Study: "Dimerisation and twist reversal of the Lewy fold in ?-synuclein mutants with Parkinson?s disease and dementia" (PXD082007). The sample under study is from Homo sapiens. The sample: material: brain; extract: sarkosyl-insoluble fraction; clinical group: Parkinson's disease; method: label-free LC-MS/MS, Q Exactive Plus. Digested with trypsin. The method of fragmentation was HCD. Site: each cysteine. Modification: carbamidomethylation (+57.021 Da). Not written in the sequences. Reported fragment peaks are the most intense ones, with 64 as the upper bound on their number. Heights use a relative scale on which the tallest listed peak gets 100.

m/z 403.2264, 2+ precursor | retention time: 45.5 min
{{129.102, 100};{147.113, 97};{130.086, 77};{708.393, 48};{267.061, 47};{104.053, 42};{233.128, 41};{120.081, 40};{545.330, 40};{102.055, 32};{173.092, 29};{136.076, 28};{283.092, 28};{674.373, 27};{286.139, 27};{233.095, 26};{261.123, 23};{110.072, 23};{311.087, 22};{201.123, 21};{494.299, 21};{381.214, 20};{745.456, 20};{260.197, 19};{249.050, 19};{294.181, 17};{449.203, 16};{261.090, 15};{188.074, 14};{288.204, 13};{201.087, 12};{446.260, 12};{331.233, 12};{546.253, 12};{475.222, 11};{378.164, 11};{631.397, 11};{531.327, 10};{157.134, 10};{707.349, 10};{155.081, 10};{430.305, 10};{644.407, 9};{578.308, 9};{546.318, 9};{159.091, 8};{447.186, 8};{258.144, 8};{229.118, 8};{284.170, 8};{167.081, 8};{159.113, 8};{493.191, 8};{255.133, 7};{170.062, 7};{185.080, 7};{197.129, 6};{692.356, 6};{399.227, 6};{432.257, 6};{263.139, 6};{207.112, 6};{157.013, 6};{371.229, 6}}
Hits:
* PYVDAIK: 0.95
Modifications: none
Molecular formula: C38H60N8O11
Precursor mass error: +0.1 ppm
Bonds covered: 6 of 6
Protein: Guanine nucleotide-binding protein G(q) subunit alpha (GNAQ, P50148)
Protein positions: 127-133
Organism: Homo sapiens
Measured neutral mass: 804.438 Da
Peptide ends: one end was not made by the enzyme
Annotation:
  129.102 y1-H2O+
  130.086 y1-NH3+
  136.076 immonium Y
  147.113 y1+
  233.128 a2+
  260.197 y2+
  261.123 b2+
  286.139 int. VDA
  331.233 y3+
  378.164 int. YVD
  446.260 y4+
  449.203 int. YVDA
  475.222 b4+
  545.330 y5+
  546.253 b5+
  708.393 y6+